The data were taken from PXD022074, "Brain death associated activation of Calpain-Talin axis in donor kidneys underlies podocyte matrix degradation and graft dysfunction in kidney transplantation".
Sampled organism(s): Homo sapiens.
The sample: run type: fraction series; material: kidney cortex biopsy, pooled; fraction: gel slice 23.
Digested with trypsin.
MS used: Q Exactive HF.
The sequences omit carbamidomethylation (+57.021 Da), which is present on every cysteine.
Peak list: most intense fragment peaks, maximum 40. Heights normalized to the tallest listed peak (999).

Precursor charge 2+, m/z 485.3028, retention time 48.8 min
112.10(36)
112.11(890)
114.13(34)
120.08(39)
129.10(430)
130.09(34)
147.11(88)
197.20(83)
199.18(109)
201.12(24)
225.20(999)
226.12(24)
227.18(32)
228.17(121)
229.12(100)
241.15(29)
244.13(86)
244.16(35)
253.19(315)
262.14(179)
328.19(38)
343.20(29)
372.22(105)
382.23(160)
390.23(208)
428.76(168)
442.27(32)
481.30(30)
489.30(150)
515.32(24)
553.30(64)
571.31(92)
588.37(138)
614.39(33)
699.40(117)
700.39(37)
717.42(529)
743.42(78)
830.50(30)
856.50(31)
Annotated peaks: 147.11 y1, 262.14 y2, 390.23 y3, 489.30 y4, 588.37 y5, 717.42 y6, 830.50 y7, 253.19 b2, 382.23 b3, 481.30 b4, 129.10 y1-18, 130.09 y1-17, 244.13 y2-18, 372.22 y3-18, 699.40 y6-18, 700.39 y6-17, 112.11 a1, 225.20 a2, 201.12 int EV-28, 228.17 int VK, 229.12 int EV, 328.19 int EVV, 343.20 int VKD, 442.27 int VVKD
Peptide: [Delta:H(2)C(2)]-ILEVVKDK, probability 70%
Neutral mass: 968.591 Da